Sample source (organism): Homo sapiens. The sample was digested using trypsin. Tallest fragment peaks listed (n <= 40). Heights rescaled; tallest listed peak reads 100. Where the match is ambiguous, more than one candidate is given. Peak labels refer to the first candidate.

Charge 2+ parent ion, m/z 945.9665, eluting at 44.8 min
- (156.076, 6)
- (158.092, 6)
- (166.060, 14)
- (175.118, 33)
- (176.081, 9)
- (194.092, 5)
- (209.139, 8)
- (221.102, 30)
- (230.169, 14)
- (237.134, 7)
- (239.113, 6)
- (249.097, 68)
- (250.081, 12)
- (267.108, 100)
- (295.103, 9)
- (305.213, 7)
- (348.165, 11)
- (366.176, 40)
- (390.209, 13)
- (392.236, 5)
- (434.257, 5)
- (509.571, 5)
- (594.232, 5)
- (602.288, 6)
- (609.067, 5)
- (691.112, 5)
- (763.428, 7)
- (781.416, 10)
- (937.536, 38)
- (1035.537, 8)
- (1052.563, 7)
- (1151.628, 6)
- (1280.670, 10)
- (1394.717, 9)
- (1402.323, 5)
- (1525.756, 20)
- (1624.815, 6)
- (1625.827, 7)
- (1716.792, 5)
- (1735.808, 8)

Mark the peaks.
175.118 y1 +R, 937.536 y5, 1052.563 y6 +D, 1151.628 y7 +V, 1280.670 y8 +E, 1394.717 y9 +N, 1525.756 y10 +M, 1624.815 y11 +V, 267.108 b2 +EH, 366.176 b3 +V, 158.092 y1-NH3, 1035.537 y6-NH3, 249.097 b2-H2O, 348.165 b3-H2O, 594.232 b5-NH3, 239.113 a2, 209.139 int HV-CO, 237.134 int HV, 763.428 int DTNK[TMTpro], 305.213 cleaved tag, 1625.827 y11+i

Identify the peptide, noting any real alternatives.
EHVMNEVDTNK[TMTpro]DR
Chance of being right: 99%

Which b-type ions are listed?
b2 and b3.

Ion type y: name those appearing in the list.
y1, y5, y6, y7, y8, y9, y10 and y11.

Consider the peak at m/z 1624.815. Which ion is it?
m/z 1624.815 corresponds to y11, i.e. the last 11 residues (VMNEVDTNKDR), charge 1+.